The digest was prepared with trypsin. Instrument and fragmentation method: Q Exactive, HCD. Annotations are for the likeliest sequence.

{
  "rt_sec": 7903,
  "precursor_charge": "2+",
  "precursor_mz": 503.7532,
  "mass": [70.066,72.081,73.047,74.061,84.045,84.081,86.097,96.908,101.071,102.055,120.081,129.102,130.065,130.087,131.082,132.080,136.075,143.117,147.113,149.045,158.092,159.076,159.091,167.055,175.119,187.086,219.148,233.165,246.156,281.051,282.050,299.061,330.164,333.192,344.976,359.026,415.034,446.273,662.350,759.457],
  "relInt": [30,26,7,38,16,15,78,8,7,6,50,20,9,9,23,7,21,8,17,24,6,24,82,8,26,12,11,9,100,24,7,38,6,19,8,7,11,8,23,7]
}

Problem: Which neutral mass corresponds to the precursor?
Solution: Computed: 1005.492 Da. Method: (m/z − 1.00728) × 2.

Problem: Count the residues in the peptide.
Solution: It contains 8 residues.

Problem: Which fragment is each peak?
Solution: 147.113 y1 | 333.192 y2 | 446.273 y3 | 662.350 y5 | 159.076 b2 | 129.102 y1-18 | 130.087 y1-17 | 74.061 a1 | 131.082 a2 | 330.164 int SEL | 84.045 E-18 immonium | 84.081 K-17 immonium | 86.097 L/I immonium | 102.055 E immonium | 159.091 W immonium

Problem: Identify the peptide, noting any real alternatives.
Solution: TGWSELWK (0.99)

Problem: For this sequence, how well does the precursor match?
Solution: -0.1 ppm, based on a calculated m/z of 503.7533.

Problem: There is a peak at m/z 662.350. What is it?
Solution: The ion at m/z 662.350 is y5, corresponding to the last 5 residues (SELWK), charge 1+.

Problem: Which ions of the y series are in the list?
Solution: y1, y2, y3 and y5.

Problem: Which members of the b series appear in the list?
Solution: b2.